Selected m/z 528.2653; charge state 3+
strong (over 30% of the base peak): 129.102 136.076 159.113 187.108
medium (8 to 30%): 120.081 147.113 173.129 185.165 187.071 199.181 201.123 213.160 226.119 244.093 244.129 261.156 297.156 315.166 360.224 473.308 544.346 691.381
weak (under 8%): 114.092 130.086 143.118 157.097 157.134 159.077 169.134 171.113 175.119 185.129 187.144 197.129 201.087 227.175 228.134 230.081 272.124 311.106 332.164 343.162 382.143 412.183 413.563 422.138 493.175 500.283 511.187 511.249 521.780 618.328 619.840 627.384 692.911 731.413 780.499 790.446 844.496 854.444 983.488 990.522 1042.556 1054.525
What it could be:
1) SVADGVAEYM(ox)AIVNK (very strong)
Modifications: oxidation on M10
Elemental formula: C68H111N17O24S
Calculated monoisotopic mass: 1581.7709 Da
Precursor error: +2.0 ppm
Intensity explained: 72%
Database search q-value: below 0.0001
From protein: ADP-L-glycero-D-manno-heptose-6-epimerase (hldD, B6EPB6)
Residues: 299-313
Species: Aliivibrio salmonicida
Peak labels: {"y1": 147.113, "y2": 261.156, "y3": 360.224, "y4": 473.308, "y5": 544.346, "y6": 691.381, "y7": 854.444, "y8": 983.488, "y9": 1054.525, "b2": 187.108, "y1-H2O": 129.102, "y1-NH3": 130.086, "y2-NH3": 244.129, "y6-CH4SO": 627.384, "y7-CH4SO": 790.446, "y9-CH4SO": 990.522, "b5-H2O": 412.183, "b6-H2O": 511.249, "a2": 159.113, "int. VA-CO": 143.118, "int. GV": 157.097, "int. AI-CO": 157.134, "int. AD-CO": 159.077, "int. VA": 171.113, "int. AI": 185.129, "int. IV-CO": 185.165, "int. AD": 187.071, "int. AE": 201.087, "int. IV": 213.160, "int. GVA": 228.134, "int. ADG": 244.093, "int. DGV": 272.124, "int. YM(ox)": 311.106, "int. M(ox)AI": 332.164, "int. VADG": 343.162, "int. YM(ox)A": 382.143, "int. AEYM(ox)": 511.187, "imm Y": 136.076}

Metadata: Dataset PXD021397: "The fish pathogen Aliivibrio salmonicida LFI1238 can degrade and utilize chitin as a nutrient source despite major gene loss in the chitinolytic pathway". The analysed material came from Aliivibrio salmonicida LFI1238. Experimental condition: strain: LFI1238; medium: minimal medium with 1% beta-chitin as sole carbon source; time: mid-exponential phase. enzyme=trypsin. Instrument and fragmentation method: Q Exactive, HCD.